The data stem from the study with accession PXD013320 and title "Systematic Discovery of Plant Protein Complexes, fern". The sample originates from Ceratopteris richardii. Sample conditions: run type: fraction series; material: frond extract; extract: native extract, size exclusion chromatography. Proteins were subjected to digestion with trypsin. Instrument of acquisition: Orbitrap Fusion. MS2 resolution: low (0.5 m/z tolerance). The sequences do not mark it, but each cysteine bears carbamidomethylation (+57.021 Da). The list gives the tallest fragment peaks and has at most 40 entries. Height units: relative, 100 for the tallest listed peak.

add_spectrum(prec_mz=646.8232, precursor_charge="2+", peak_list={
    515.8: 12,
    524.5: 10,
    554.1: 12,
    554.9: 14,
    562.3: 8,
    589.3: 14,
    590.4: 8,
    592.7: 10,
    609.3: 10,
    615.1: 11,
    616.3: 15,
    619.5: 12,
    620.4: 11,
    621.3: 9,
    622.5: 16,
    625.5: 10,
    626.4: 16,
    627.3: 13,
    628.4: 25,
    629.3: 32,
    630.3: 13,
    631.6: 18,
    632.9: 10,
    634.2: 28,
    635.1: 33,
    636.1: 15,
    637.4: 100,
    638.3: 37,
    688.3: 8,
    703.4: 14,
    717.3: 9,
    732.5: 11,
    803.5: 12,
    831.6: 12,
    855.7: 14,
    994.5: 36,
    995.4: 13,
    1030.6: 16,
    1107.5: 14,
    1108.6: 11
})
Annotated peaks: parent-H2O(2+) (637.4), y7 (994.5), y4 (589.3), y5 (703.4), y8 (1107.5), y7+i (995.4), y6 (831.6), y8+i (1108.6)
Plausible peptides:
  GQIYQNWIDR (prob. 99%)
Intensity explained: 31%
Backbone bonds with an ion: 5 of 9
Organism: Ceratopteris richardii
Neutral mass: 1291.632 Da
Stretches of unproven order: G1-Q2, W7-R10